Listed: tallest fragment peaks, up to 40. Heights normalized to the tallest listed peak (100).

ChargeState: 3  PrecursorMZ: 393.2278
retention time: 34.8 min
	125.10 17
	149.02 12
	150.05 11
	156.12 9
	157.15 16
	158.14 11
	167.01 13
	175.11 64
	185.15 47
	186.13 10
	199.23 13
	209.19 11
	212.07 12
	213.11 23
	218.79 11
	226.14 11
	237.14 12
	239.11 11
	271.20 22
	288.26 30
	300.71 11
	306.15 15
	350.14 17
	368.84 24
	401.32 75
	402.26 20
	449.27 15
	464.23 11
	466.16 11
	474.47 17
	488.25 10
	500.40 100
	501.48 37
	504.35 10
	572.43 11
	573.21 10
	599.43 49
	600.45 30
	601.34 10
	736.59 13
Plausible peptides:
- DPQTHVVILR, probability 99%
Error: +0.1 ppm
Source protein: Enoyl-CoA hydratase/isomerase (echA20, I7FTS8)
Position in protein: 43-52
What each peak is:
  500.40 y4
  401.32 y3
  175.11 y1
  599.43 y5
  185.15 a2
  501.48 y4 iso1
  288.26 y2
  368.84 y6^2
  213.11 b2
  271.20 y2-NH3
  402.26 y3 iso1
  157.15 y1-H2O
  736.59 y6
  300.71 y5^2

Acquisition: Species of origin: Mycolicibacterium smegmatis. Sample details: material: whole cells; medium: Middlebrook 7H9; time: mid-exponential phase (OD600 0.8); genotype: wild type. The proteins underwent trypsin digestion. Data were collected on Orbitrap Fusion. Fragment masses are of low resolution, good to about 0.5 m/z.